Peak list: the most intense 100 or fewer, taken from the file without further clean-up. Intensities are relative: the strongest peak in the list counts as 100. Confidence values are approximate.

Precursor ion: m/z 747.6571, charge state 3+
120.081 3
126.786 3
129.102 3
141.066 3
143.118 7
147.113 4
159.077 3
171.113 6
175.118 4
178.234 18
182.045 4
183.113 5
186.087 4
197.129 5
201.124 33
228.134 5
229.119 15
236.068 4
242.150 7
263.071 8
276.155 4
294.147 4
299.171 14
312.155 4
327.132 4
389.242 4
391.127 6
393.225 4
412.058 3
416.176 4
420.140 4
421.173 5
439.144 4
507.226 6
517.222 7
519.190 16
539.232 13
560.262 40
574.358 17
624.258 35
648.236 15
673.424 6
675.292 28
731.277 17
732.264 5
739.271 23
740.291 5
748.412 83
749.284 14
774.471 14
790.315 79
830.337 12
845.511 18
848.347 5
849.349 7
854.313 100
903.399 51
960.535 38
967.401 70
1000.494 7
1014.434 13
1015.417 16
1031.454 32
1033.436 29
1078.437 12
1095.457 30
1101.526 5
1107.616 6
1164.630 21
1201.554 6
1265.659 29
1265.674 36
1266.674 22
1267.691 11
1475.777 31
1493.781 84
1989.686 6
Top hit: DM[Oxidation]QQETVQGLQIDDGGGM[Oxidation]MR 0.55; or DM[Oxidation]QQETVQGLQIDDGGGMM[Oxidation]R 0.45
The fragments leave the site open.
Interpreted peaks (first sequence):
y1	175.118
b2	263.071
QGL internal	299.171
b3-CH4SO	327.132
b3	391.127
b4	519.190
y10-H2O++	539.232
y6-CH4SO	560.262
y6	624.258
b5	648.236
y7-CH4SO	675.292
b6-H2O	731.277
b6-NH3	732.264
b6	749.284
y8-CH4SO	790.315
b7-H2O	830.337
b7	848.347
y8	854.313
y9-CH4SO	903.399
y9	967.401
b9-H2O	1015.417
y10-CH4SO	1031.454
b9	1033.436
y10-NH3	1078.437
y10	1095.457

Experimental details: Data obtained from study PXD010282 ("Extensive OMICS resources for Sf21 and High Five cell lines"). Species listed for the study: Spodoptera frugiperda and Trichoplusia ni. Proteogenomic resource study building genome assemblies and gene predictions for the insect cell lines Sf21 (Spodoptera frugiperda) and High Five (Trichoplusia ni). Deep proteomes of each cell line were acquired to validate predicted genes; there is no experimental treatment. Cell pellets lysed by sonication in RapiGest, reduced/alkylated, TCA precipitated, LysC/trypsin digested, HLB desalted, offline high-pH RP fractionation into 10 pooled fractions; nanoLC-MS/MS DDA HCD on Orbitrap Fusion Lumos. Experimental condition: strain: High Five; material: cells; extract: tryptic peptides, high pH reversed-phase prefractionated; method: MaxQuant Andromeda peak list, HCD FTMS. Peptides were generated by digestion with trypsin. Charge deconvolution was applied to those fragments whose charge was readable.